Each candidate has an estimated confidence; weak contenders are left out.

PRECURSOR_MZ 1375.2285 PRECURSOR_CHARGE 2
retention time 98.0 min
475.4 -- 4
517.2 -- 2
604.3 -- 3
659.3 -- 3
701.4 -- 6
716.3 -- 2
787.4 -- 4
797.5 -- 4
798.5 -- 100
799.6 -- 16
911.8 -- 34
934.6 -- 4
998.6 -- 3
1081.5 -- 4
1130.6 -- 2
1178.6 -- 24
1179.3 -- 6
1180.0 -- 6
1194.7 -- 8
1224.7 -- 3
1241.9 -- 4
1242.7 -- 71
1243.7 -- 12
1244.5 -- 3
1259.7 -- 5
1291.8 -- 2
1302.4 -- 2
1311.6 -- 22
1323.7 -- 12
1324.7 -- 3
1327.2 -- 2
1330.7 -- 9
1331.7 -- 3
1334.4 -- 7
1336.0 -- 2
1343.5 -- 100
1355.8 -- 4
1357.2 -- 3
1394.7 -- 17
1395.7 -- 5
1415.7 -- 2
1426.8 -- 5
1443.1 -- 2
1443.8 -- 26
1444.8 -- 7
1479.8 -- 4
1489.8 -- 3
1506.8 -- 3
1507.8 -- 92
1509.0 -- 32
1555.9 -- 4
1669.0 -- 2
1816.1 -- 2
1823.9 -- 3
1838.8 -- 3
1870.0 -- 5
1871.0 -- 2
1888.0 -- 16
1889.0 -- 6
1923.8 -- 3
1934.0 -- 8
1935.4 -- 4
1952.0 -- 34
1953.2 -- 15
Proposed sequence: (tmt)-GTEAAGAM(ox)FLEAIPM(ox)SIPPEVK(tmt)
Assignment confidence: almost certain
Chemical formula: C117[13C]8H203N25[15N]2O37S2 | Calculated monoisotopic mass: 2748.4484 Da | Mass error: -2.2 ppm | Backbone bonds with an ion: 16 of 21 | Order taken from the database: G1-E3, P14-M15, V21-K22
Interpreted peaks: 798.5 (y5); 1507.8 (b13); 1242.7 (y9); 1952.0 (b17); 911.8 (y6); 1509.0 (b13 isotope); 1394.7 (b12); 799.6 (y5 isotope); 1243.7 (y9 isotope); 1323.7 (b11); 1934.0 (b17-H2O); 1194.7 (b10); 701.4 (y4); 1395.7 (b12 isotope); 1426.8 (y11); 934.6 (b8); 1555.9 (y12); 475.4 (y2); 1479.8 (a13); 1081.5 (b9); 1355.8 (y10); 787.4 (b7); 998.6 (y7); 1838.8 (b16); 1489.8 (b13-H2O); 1324.7 (b11 isotope); 659.3 (b5); 604.3 (y3); 1224.7 (y9-H2O); 517.2 (b3); 1816.1 (y14); 1669.0 (y13); 716.3 (b6)

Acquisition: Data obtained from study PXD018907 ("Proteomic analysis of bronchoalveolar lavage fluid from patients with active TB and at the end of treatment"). Material from Homo sapiens was analysed. Proteins were cut into peptides with trypsin. Fragmentation by CID; spectra measured on Orbitrap Fusion Lumos. Fragment m/z values are accurate only to about 0.5.